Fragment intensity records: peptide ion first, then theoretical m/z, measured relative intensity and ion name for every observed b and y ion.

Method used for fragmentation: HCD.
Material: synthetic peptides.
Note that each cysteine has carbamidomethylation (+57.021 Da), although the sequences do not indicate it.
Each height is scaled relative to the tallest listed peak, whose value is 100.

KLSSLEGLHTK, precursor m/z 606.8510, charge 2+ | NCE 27
147.113 9 y1
242.186 18 b2
248.160 18 y2
385.219 10 y3
483.274 8 b9²⁺
529.334 10 b5
533.798 15 b10²⁺
542.803 15 y10²⁺
555.325 8 y5
658.377 9 b6
884.484 22 y8
965.541 11 b9
971.516 100 y9
1066.589 11 b10
1084.600 49 y10

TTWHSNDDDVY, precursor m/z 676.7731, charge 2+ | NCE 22
182.081 53 y1
203.103 5 b2
281.150 9 y2
421.675 1 b7²⁺
479.188 2 b8²⁺
526.241 2 b4
536.702 55 b9²⁺
586.236 22 b10²⁺
613.273 1 b5
727.316 2 b6
842.343 3 b7
957.370 5 b8
1072.397 100 b9
1150.444 2 y9
1171.465 63 b10

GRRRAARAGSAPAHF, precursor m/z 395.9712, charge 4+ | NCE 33
166.086 20 y1
303.145 14 y2
370.883 37 b11³⁺
403.234 77 b12³⁺
426.913 100 b13³⁺
555.821 22 b11²⁺
604.348 10 b12²⁺
639.866 7 b13²⁺

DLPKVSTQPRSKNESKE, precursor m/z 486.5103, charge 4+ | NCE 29
148.060 3 y1
229.118 9 b2
276.155 1 y2
303.640 1 y5²⁺
358.856 2 y9³⁺
363.187 3 y3
435.225 1 y11³⁺
464.236 4 y12³⁺
492.230 2 y4
497.258 5 y13³⁺
537.781 21 y9²⁺
539.957 8 y14³⁺
553.334 1 b5
572.308 100 y15³⁺
599.327 2 b16³⁺
601.810 2 y10²⁺
605.333 5 b11²⁺
606.273 1 y5
640.366 1 b6
652.334 3 y11²⁺
669.380 2 b12²⁺
695.850 10 y12²⁺
741.414 1 b7
745.384 21 y13²⁺
809.431 4 y14²⁺

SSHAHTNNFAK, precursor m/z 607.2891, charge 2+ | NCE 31
147.113 49 y1
218.150 34 y2
312.130 35 b3
365.218 10 y3
383.167 31 b4
425.184 31 b8²⁺
498.718 13 b9²⁺
520.257 65 y9²⁺
534.236 11 b10²⁺
694.352 28 y6
831.411 100 y7
849.360 26 b8
902.448 61 y8
996.428 15 b9
1067.465 26 b10

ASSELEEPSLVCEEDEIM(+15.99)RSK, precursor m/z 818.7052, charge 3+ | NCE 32
147.113 22 y1
159.076 13 b2
375.151 14 b4
706.313 12 y11²⁺
779.408 14 y6
806.371 11 y13²⁺
854.898 100 y14²⁺
894.435 11 y7
919.419 18 y15²⁺
983.940 27 y16²⁺
1023.478 10 y8
1040.482 13 y17²⁺
1152.520 9 y9
1312.551 36 y10
1411.619 15 y11

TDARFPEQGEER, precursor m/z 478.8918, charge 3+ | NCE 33
175.119 19 y1
217.082 20 b2
296.148 4 b5²⁺
304.162 38 y2
344.674 5 b6²⁺
409.196 3 b7²⁺
422.693 6 y7²⁺
433.204 5 y3
444.220 12 b4
490.226 52 y4
496.228 3 y8²⁺
566.257 3 b10²⁺
574.278 12 y9²⁺
591.289 28 b5
609.797 100 y10²⁺
618.284 36 y5
667.310 58 y11²⁺
688.341 4 b6
747.327 10 y6
817.384 16 b7
844.380 16 y7
991.448 6 y8
1002.464 1 b9

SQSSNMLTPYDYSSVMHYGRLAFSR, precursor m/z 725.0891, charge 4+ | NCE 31
175.119 12 y1
216.098 33 b2
262.151 2 y2
303.130 6 b3
403.735 2 y7²⁺
485.267 2 y8²⁺
504.205 5 b5
553.796 6 y9²⁺
593.341 2 y5
619.317 11 y10²⁺
635.245 11 b6
651.309 3 y16³⁺
668.851 8 y11²⁺
683.660 35 y17³⁺
712.367 23 y12²⁺
717.342 13 y18³⁺
748.329 4 b7
755.883 37 y13²⁺
837.414 44 y14²⁺
849.377 2 b8
894.928 49 y15²⁺
976.460 31 y16²⁺
1024.986 100 y17²⁺
1075.510 25 y18²⁺
1132.052 10 y19²⁺
1197.572 3 y20²⁺

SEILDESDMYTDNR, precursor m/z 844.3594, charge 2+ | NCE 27
175.119 12 y1
217.082 79 b2
289.162 24 y2
330.166 74 b3
404.189 11 y3
443.250 8 b4
505.237 24 y4
668.300 20 y5
736.322 9 y12²⁺
799.340 25 y6
914.367 35 y7
1001.399 47 y8
1130.442 38 y9
1245.469 100 y10
1358.553 65 y11
1471.637 11 y12

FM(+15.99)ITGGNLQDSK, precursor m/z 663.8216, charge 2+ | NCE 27
147.113 4 y1
234.145 9 y2
295.111 83 b2
349.172 9 y3
408.195 23 b3
477.230 9 y4
509.243 12 b4
516.770 2 y10²⁺
590.287 8 y11²⁺
704.357 3 y6
737.329 2 b7
761.379 9 y7
818.400 48 y8
850.413 2 b8
919.448 88 y9
978.471 1 b9
1032.532 100 y10
1093.498 2 b10
1179.567 1 y11